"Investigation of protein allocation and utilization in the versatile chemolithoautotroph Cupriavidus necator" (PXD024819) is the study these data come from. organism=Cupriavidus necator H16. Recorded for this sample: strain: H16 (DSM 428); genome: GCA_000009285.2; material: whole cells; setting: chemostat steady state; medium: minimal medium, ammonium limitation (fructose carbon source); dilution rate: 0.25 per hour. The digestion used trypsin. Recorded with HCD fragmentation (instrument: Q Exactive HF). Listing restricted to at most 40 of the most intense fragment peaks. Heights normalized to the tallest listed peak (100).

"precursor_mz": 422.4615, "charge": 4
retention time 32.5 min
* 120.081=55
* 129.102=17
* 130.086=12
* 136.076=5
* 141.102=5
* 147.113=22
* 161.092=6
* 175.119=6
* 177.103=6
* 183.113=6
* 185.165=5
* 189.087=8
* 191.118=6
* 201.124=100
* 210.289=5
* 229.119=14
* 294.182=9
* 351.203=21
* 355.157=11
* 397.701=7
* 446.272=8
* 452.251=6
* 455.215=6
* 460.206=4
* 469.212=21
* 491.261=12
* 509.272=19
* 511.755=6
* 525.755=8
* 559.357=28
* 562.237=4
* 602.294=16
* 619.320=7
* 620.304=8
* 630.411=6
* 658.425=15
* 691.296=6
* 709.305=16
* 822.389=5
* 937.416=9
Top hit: DLFAHHSEIQGTGFK, almost certain
Monoisotopic mass: 1685.8162 Da | Mass error: +0.4 ppm | Matched intensity: 64% | Cleavages seen: 8 of 14 | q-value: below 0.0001 | Neutral mass: 1685.817 Da | Order not shown by the fragments: D1-L2, F3-E8
Annotated peaks:
ion	m/z
a2	201.124
F immonium	120.081
y1	147.113
y3	351.203
b8(2+)	469.212
y5	509.272
y1-H2O	129.102
b2	229.119
y1-NH3	130.086
y5-H2O	491.261
y2	294.182
b8	937.416
b9(2+)	525.755
y6-NH3	620.304
y6-H2O	619.320
y4	452.251
b8-H2O(2+)	460.206